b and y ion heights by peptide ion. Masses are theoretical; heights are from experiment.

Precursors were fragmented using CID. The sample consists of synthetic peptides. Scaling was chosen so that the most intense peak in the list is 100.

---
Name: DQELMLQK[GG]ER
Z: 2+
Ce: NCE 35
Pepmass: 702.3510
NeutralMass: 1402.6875
peak_list:
- [244.093, 17, "b2"]
- [304.162, 17, "y2"]
- [373.135, 34, "b3"]
- [459.745, 4, "y6²⁺"]
- [486.219, 41, "b4"]
- [516.287, 2, "y7²⁺"]
- [546.299, 59, "y3"]
- [580.808, 18, "y8²⁺"]
- [615.295, 4, "b9²⁺"]
- [617.260, 32, "b5"]
- [644.838, 50, "y9²⁺"]
- [674.358, 100, "y4"]
- [730.344, 34, "b6"]
- [787.442, 90, "y5"]
- [858.403, 13, "b7"]
- [918.483, 88, "y6"]
- [1031.567, 37, "y7"]
- [1100.541, 12, "b8"]
- [1160.609, 20, "y8"]
- [1229.583, 12, "b9"]

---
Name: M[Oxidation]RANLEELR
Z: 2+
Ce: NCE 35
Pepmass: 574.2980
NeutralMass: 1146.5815
peak_list:
- [175.119, 7, "y1"]
- [288.203, 100, "y2"]
- [304.144, 2, "b2"]
- [417.246, 22, "y3"]
- [430.700, 2, "b7²⁺"]
- [489.224, 2, "b4"]
- [500.780, 2, "y8²⁺"]
- [546.288, 5, "y4"]
- [602.308, 2, "b5"]
- [659.372, 3, "y5"]
- [731.350, 23, "b6"]
- [773.415, 4, "y6"]
- [844.452, 16, "y7"]
- [860.393, 92, "b7"]
- [973.477, 10, "b8"]

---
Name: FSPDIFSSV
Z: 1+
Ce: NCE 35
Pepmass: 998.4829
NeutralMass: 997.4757
peak_list:
- [439.219, 3, "y4"]
- [447.187, 3, "b4"]
- [552.303, 4, "y5"]
- [560.271, 38, "b5"]
- [707.340, 39, "b6"]
- [764.383, 100, "y7"]
- [794.372, 26, "b7"]
- [851.415, 2, "y8"]
- [881.404, 33, "b8"]

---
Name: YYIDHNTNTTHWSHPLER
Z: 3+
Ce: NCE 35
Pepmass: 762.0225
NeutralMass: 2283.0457
peak_list:
- [257.653, 2, "y4²⁺"]
- [326.182, 2, "y5²⁺"]
- [327.134, 22, "b2"]
- [369.698, 5, "y6²⁺"]
- [417.246, 2, "y3"]
- [440.218, 10, "b3"]
- [454.201, 5, "b7²⁺"]
- [462.738, 8, "y7²⁺"]
- [511.222, 5, "b8²⁺"]
- [514.298, 50, "y4"]
- [531.267, 27, "y8²⁺"]
- [555.245, 15, "b4"]
- [561.746, 5, "b9²⁺"]
- [581.791, 10, "y9²⁺"]
- [612.270, 15, "b10²⁺"]
- [632.315, 20, "y10²⁺"]
- [651.357, 32, "y5"]
- [680.799, 48, "b11²⁺"]
- [689.337, 20, "y11²⁺"]
- [692.304, 12, "b5"]
- [738.389, 55, "y6"]
- [739.860, 75, "y12²⁺"]
- [773.839, 5, "b12²⁺"]
- [796.882, 50, "y13²⁺"]
- [806.347, 18, "b6"]
- [817.355, 22, "b13²⁺"]
- [865.411, 75, "y14²⁺"]
- [885.885, 18, "b14²⁺"]
- [907.394, 8, "b7"]
- [922.925, 100, "y15²⁺"]
- [924.469, 62, "y7"]
- [934.411, 10, "b15²⁺"]
- [979.467, 95, "y16²⁺"]
- [990.953, 8, "b16²⁺"]
- [1021.437, 15, "b8"]
- [1055.474, 22, "b17²⁺"]
- [1060.999, 5, "y17²⁺"]
- [1061.528, 18, "y8"]
- [1122.485, 8, "b9"]
- [1162.575, 8, "y9"]
- [1223.533, 10, "b10"]
- [1263.623, 5, "y10"]
- [1377.666, 8, "y11"]

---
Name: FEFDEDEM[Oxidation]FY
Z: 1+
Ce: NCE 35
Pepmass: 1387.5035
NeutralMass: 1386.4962
peak_list:
- [424.187, 4, "b3"]
- [476.185, 4, "y3"]
- [539.214, 7, "b4"]
- [605.228, 4, "y4"]
- [668.256, 14, "b5"]
- [720.255, 7, "y5"]
- [783.283, 31, "b6"]
- [849.297, 8, "y6"]
- [912.326, 37, "b7"]
- [964.324, 7, "y7"]
- [1059.361, 71, "b8"]
- [1111.392, 25, "y8"]
- [1206.430, 100, "b9"]
- [1240.435, 1, "y9"]

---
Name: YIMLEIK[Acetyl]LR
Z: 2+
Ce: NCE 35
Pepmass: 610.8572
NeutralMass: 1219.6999
peak_list:
- [175.119, 3, "y1"]
- [277.155, 33, "b2"]
- [286.200, 15, "y4²⁺"]
- [288.203, 15, "y2"]
- [407.263, 4, "y6²⁺"]
- [408.195, 23, "b3"]
- [458.309, 35, "y3"]
- [472.784, 24, "y7²⁺"]
- [521.279, 18, "b4"]
- [529.326, 2, "y8²⁺"]
- [571.393, 38, "y4"]
- [650.322, 22, "b5"]
- [700.435, 53, "y5"]
- [763.406, 19, "b6"]
- [813.519, 45, "y6"]
- [933.511, 15, "b7"]
- [944.560, 100, "y7"]
- [1046.595, 17, "b8"]

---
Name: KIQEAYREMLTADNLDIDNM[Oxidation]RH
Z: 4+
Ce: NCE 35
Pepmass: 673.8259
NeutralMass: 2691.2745
peak_list:
- [230.110, 2, "y3²⁺"]
- [242.186, 2, "b2"]
- [287.132, 12, "y4²⁺"]
- [312.178, 5, "y2"]
- [344.645, 4, "y5²⁺"]
- [370.245, 2, "b3"]
- [401.187, 32, "y6²⁺"]
- [445.248, 4, "b7²⁺"]
- [455.239, 2, "b11³⁺"]
- [458.701, 6, "y7²⁺"]
- [459.213, 10, "y3"]
- [499.287, 2, "b4"]
- [509.769, 4, "b8²⁺"]
- [515.243, 7, "y8²⁺"]
- [555.275, 3, "b14³⁺"]
- [570.325, 5, "b5"]
- [572.264, 15, "y9²⁺"]
- [573.256, 22, "y4"]
- [575.290, 8, "b9²⁺"]
- [592.970, 6, "b15³⁺"]
- [629.778, 8, "y10²⁺"]
- [631.312, 2, "b16³⁺"]
- [631.832, 21, "b10²⁺"]
- [653.972, 13, "y16³⁺"]
- [665.296, 24, "y11²⁺"]
- [682.356, 11, "b11²⁺"]
- [688.283, 35, "y5"]
- [707.349, 2, "b18³⁺"]
- [708.326, 9, "y17³⁺"]
- [715.820, 11, "y12²⁺"]
- [717.874, 20, "b12²⁺"]
- [732.005, 18, "y18³⁺"]
- [733.388, 3, "b6"]
- [745.363, 2, "b19³⁺"]
- [772.362, 7, "y13²⁺"]
- [775.388, 73, "b13²⁺"]
- [794.375, 3, "b20³⁺"]
- [801.367, 23, "y6"]
- [817.706, 64, "y20³⁺"]
- [832.409, 80, "b14²⁺"]
- [837.882, 3, "y14²⁺"]
- [846.409, 39, "b21³⁺"]
- [855.400, 77, "y21³⁺"]
- [889.489, 16, "b7"]
- [902.404, 2, "y15²⁺"]
- [916.394, 29, "y7"]
- [946.465, 100, "b16²⁺"]
- [980.454, 1, "y16²⁺"]
- [1003.007, 2, "b17²⁺"]
- [1029.478, 2, "y8"]
- [1060.520, 17, "b18²⁺"]
- [1061.986, 8, "y17²⁺"]
- [1097.504, 2, "y18²⁺"]
- [1117.542, 2, "b19²⁺"]
- [1143.521, 1, "y9"]
- [1149.572, 3, "b9"]
- [1262.656, 3, "b10"]

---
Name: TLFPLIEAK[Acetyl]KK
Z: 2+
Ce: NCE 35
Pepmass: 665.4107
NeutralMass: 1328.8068
peak_list:
- [215.139, 8, "b2"]
- [362.207, 6, "b3"]
- [436.284, 1, "y7²⁺"]
- [445.313, 2, "y3"]
- [484.811, 71, "y8²⁺"]
- [516.350, 6, "y4"]
- [558.345, 100, "y9²⁺"]
- [572.344, 2, "b5"]
- [614.887, 2, "y10²⁺"]
- [645.393, 10, "y5"]
- [685.428, 2, "b6"]
- [758.477, 11, "y6"]
- [814.471, 2, "b7"]
- [871.561, 6, "y7"]
- [968.614, 78, "y8"]
- [1055.614, 2, "b9"]
- [1115.682, 10, "y9"]
- [1183.708, 3, "b10"]

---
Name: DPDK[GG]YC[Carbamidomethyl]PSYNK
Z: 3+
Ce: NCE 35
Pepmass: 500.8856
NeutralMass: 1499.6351
peak_list:
- [213.087, 3, "b2"]
- [261.156, 3, "y2"]
- [285.630, 1, "b4²⁺"]
- [304.656, 26, "y5²⁺"]
- [328.114, 3, "b3"]
- [367.161, 9, "b5²⁺"]
- [384.671, 17, "y6²⁺"]
- [424.219, 9, "y3"]
- [447.177, 100, "b6²⁺"]
- [466.203, 8, "y7²⁺"]
- [511.251, 4, "y4"]
- [539.219, 3, "b8²⁺"]
- [570.252, 5, "b4"]
- [587.271, 5, "y8²⁺"]
- [608.304, 87, "y5"]
- [620.751, 1, "b9²⁺"]
- [644.785, 15, "y9²⁺"]
- [677.772, 1, "b10²⁺"]
- [693.311, 4, "y10²⁺"]
- [733.315, 8, "b5"]
- [768.334, 4, "y6"]
- [893.346, 6, "b6"]

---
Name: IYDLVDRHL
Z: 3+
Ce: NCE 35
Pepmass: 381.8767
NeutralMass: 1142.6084
peak_list:
- [277.155, 6, "b2"]
- [320.182, 2, "y5²⁺"]
- [392.182, 1, "b3"]
- [425.262, 3, "y3"]
- [434.238, 71, "y7²⁺"]
- [506.764, 8, "b8²⁺"]
- [515.769, 100, "y8²⁺"]
- [540.289, 3, "y4"]
- [639.357, 2, "y5"]